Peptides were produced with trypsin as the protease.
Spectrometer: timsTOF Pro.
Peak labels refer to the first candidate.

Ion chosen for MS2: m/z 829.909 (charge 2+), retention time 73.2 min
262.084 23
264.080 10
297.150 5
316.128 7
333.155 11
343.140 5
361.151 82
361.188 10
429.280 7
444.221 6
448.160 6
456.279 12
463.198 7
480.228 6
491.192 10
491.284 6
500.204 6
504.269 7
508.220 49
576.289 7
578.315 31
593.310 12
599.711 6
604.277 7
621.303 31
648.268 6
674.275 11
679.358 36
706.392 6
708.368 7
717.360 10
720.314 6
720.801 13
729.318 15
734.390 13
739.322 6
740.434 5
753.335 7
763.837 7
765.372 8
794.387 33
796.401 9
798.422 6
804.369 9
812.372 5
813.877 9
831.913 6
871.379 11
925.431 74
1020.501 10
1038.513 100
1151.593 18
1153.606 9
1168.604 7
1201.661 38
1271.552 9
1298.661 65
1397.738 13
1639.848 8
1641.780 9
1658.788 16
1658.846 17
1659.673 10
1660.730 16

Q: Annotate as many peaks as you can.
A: b(2) at 262.084, a(3) at 333.155, b(3)-H2O at 343.140, b(3) at 361.151, internal NVF at 361.188, b(4)-CH4SO at 444.221, a(4) at 480.228, b(4)-NH3 at 491.192, y(5) at 491.284, b(4) at 508.220, y(6) at 578.315, a(5) at 593.310, b(5)-NH3 at 604.277, b(5) at 621.303, y(7) at 679.358, a(6) at 706.392, b(6)-NH3 at 717.360, b(6) at 734.390, y(8) at 794.387, y(9) at 925.431, y(10)-H2O at 1020.501, y(10) at 1038.513, y(11) at 1151.593, y(12) at 1298.661, y(13) at 1397.738

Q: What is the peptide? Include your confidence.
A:
#1 M[+15.9949]NVFILMDTSGSISK: firm, 99%

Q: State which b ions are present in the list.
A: b2, b3, b4, b5 and b6.

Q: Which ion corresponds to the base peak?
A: Ion: y(10). m/z: 1038.513. Corresponds to the last 10 residues (LMDTSGSISK), charge 1+.